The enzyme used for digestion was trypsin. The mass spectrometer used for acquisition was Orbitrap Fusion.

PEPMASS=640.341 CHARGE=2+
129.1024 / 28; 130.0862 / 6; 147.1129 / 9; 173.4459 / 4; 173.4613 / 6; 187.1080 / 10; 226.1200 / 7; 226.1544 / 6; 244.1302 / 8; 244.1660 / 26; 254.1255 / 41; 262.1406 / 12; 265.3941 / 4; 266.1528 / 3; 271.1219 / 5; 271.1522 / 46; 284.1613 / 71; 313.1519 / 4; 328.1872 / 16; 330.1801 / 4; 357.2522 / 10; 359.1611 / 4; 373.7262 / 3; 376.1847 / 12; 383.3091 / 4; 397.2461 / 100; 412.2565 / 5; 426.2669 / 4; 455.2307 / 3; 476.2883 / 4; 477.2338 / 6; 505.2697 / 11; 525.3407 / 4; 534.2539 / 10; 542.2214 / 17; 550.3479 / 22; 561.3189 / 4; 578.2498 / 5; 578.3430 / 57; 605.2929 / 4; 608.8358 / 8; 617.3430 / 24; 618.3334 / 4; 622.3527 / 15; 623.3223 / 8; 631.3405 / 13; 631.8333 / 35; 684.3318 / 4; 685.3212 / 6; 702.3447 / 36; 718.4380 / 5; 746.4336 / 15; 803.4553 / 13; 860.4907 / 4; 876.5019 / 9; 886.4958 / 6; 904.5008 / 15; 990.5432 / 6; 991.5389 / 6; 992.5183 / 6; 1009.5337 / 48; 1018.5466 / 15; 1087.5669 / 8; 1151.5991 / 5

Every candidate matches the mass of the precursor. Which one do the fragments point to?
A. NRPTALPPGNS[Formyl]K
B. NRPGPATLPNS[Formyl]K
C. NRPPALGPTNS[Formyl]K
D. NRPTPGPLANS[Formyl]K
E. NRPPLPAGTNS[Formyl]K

E, i.e. NRPPLPAGTNS[Formyl]K. Number of matched b and y ions: 8 for A, 8 for B, 10 for C, 9 for D and 15 for E.

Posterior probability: 90%
Marked peaks: y1-H2O 129.1024, y1-NH3 130.0862, y1 147.1129, PAG internal 226.1200, y2-H2O 244.1302, b2-NH3 254.1255, y2 262.1406, b2 271.1522, y3-NH3 359.1611, y3 376.1847, PPLPA internal 476.2883, y4 477.2338, y10²⁺ 505.2697, y5 534.2539, a5 550.3479, b5-NH3 561.3189, b5 578.3430, y6 605.2929, parent-H2O²⁺ 631.3405, parent-NH3²⁺ 631.8333, y7-H2O 684.3318, y7-NH3 685.3212, y7 702.3447, a7 718.4380, b7 746.4336, b8 803.4553, b9-H2O 886.4958, b9 904.5008, y10 1009.5337, b10 1018.5466